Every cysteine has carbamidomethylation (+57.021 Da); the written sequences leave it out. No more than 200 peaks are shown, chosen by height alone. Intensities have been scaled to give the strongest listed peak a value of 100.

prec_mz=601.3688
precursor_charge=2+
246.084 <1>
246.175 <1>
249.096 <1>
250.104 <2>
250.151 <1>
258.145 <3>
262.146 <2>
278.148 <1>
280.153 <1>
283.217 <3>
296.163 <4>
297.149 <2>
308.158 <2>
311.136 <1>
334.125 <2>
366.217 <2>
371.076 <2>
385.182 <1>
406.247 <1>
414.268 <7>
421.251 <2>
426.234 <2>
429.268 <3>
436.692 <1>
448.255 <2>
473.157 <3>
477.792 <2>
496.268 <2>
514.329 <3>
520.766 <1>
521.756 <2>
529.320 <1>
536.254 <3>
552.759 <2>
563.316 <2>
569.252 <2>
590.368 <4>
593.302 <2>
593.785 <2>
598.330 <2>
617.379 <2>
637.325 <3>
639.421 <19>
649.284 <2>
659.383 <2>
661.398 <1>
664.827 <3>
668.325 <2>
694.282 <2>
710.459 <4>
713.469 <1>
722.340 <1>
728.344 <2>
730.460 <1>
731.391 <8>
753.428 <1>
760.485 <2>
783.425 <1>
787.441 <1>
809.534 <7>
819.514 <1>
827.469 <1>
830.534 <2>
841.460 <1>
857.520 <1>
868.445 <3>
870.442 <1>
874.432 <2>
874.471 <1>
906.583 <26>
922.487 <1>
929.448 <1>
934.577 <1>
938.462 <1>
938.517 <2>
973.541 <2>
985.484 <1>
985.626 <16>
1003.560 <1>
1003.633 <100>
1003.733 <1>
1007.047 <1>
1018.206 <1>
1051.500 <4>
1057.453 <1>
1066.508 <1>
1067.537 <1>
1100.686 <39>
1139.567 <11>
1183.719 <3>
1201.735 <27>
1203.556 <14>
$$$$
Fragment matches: b3-H2O = 278.148, b3 = 296.163, y4 = 414.268, b6 = 563.316, internal-PPVAPK = 590.368, y6 = 639.421, y7 = 710.459, y8 = 809.534, y9 = 906.583, y10 = 1003.633, y11 = 1100.686, precursor = 1201.735
Peptide: TPPPVAPKPAVK [high]
Explained intensity: 58%
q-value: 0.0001
Species: Homo sapiens
Order not shown by the fragments: P7-K8, P9-K12

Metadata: Sampled organism(s): Homo sapiens. Digestion: trypsin. MS instrument: timsTOF Pro. Fragments with a clear isotope pattern were recalculated as singly charged ions.